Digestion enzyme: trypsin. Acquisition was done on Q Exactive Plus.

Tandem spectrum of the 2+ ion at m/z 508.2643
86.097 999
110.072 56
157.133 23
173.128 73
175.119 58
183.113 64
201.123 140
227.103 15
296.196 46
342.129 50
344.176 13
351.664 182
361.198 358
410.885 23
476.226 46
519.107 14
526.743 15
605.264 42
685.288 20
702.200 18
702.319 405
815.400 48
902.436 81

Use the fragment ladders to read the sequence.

The precursor ion at m/z 508.2643 carries charge 2+, so its neutral mass is 1014.514 Da.

y series, reading in from the C-terminus, initial value water plus a proton (19.018):
y1 175.119: +156.101 = R
y2 361.198: +186.079 = W
y3 476.226: +115.028 = D
y4 605.264: +129.038 = E
y5 702.319: +97.055 = P
y6 815.400: +113.081 = L/I
y7 902.436: +87.036 = S
Step from the final y ion to the whole peptide (MH+): 113.09 = L/I

matched_peptide = LSLPEDWR; calculated_mass = 1014.513 Da. The masses do not tell L from I, so that choice is not read from the ladders.

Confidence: 99%
Labelled peaks:
| m/z | ion |
|---|---|
| 175.119 | y1 |
| 361.198 | y2 |
| 476.226 | y3 |
| 605.264 | y4 |
| 702.319 | y5 |
| 351.664 | y5++ |
| 815.400 | y6 |
| 902.436 | y7 |
| 201.123 | b2 |
| 685.288 | y5-NH3 |
| 183.113 | b2-H2O |
| 296.196 | b3-H2O |
| 173.128 | a2 |
| 227.103 | internal-PE |
| 342.129 | internal-PED |
| 86.097 | L/I immonium |